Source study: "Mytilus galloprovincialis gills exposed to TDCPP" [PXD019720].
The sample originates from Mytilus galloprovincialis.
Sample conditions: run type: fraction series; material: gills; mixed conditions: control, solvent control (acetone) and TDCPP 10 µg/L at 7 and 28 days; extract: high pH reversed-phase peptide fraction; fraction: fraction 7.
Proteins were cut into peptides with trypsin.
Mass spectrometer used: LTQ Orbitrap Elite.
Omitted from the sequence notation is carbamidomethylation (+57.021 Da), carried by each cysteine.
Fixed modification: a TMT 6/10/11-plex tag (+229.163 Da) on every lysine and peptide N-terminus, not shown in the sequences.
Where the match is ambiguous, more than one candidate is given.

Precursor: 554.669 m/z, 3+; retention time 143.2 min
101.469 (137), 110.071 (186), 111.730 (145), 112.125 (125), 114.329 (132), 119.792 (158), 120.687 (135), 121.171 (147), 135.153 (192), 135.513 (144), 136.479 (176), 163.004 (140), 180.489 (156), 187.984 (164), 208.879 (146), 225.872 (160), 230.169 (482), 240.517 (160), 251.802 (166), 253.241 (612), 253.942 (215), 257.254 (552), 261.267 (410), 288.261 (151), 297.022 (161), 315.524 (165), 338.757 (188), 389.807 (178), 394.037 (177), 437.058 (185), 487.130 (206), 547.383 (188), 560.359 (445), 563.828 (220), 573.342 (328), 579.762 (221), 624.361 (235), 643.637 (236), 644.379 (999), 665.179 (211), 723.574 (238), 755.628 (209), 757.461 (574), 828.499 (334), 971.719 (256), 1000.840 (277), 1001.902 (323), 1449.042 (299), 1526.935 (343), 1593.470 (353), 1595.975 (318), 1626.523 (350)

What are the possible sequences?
{"EITALAPLTM(+15.99)K": 0.99}

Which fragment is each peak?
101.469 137 unassigned
110.071 186 unassigned
111.730 145 unassigned
112.125 125 unassigned
114.329 132 unassigned
119.792 158 unassigned
120.687 135 unassigned
121.171 147 unassigned
135.153 192 unassigned
135.513 144 unassigned
136.479 176 unassigned
163.004 140 unassigned
180.489 156 unassigned
187.984 164 unassigned
208.879 146 unassigned
225.872 160 unassigned
230.169 482 cleaved tag
240.517 160 unassigned
251.802 166 unassigned
253.241 612 unassigned
253.942 215 unassigned
257.254 552 unassigned
261.267 410 unassigned
288.261 151 unassigned
297.022 161 unassigned
315.524 165 unassigned
338.757 188 unassigned
389.807 178 unassigned
394.037 177 unassigned
437.058 185 unassigned
487.130 206 unassigned
547.383 188 unassigned
560.359 445 y3-CH4SO+
563.828 220 unassigned
573.342 328 b3+
579.762 221 unassigned
624.361 235 y3+
643.637 236 unassigned
644.379 999 b4+
665.179 211 unassigned
723.574 238 unassigned
755.628 209 unassigned
757.461 574 b5+
828.499 334 b6+
971.719 256 unassigned
1000.840 277 unassigned
1001.902 323 unassigned
1449.042 299 unassigned
1526.935 343 unassigned
1593.470 353 unassigned
1595.975 318 unassigned
1626.523 350 unassigned

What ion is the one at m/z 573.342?
Peak m/z 573.342 -> b3+: the first 3 residues (EIT), charge 1+.

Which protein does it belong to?
Actin beta/gamma 1 (MGAL_10B035451, A0A8B6G0W6), residues 317 to 327.